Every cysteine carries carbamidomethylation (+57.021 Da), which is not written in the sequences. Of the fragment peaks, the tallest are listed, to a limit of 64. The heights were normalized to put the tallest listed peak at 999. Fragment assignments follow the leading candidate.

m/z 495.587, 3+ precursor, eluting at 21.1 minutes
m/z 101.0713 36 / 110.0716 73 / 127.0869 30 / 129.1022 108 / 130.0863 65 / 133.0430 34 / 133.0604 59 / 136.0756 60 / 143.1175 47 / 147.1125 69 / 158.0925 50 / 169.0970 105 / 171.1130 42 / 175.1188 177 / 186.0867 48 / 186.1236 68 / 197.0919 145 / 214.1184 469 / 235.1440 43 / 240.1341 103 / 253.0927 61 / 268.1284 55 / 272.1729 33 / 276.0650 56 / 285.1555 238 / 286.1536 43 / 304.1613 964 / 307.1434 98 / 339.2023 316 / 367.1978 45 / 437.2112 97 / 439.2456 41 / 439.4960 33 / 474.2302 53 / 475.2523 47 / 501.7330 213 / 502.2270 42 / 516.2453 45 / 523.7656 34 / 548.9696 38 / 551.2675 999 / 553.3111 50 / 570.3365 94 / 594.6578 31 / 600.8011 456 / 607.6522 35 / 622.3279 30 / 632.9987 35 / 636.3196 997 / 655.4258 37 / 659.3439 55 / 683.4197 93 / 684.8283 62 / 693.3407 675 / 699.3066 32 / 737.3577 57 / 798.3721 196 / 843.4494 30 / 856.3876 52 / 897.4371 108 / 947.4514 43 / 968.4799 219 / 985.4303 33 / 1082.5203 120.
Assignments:
143.1175 AV-CO internal
158.0925 y(1)-NH3+
171.1130 AV internal
175.1188 y(1)+
186.0867 NA internal
186.1236 a(2)+
197.0919 b(2)-NH3+
214.1184 b(2)+
268.1284 b(3)-NH3+
285.1555 b(3)+
286.1536 y(2)-H2O+
304.1613 y(2)+
367.1978 b(4)-NH3+
437.2112 y(7)++
501.7330 y(8)++
516.2453 y(4)+
551.2675 y(9)++
600.8011 y(10)++
636.3196 y(11)++
684.8283 y(12)-NH3++
693.3407 y(12)++
856.3876 y(7)-NH3+
985.4303 y(8)-NH3+
Best match: VNAVVESNRPDER
ID confidence: high
Other candidates: none in contention
Modified residues: none
Calculated mass: 1483.7379 Da
Share of listed intensity explained: 67%
Cleavages seen: 9 of 12
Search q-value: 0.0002
Neutral mass: 1483.739 Da
Order not fixed by the main ion series: S7-R9, P10-D11

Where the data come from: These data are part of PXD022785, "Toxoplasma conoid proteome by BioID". This sample is of Toxoplasma gondii RH origin. Recorded for this sample: strain: RH Δku80 TATi; material: tachyzoites; treatment: biotin; dose: 150 µM; time: 24 h; medium: ED1 medium in human foreskin fibroblasts; extract: streptavidin pulldown. Proteins were proteolysed with trypsin. Measured on Q Exactive.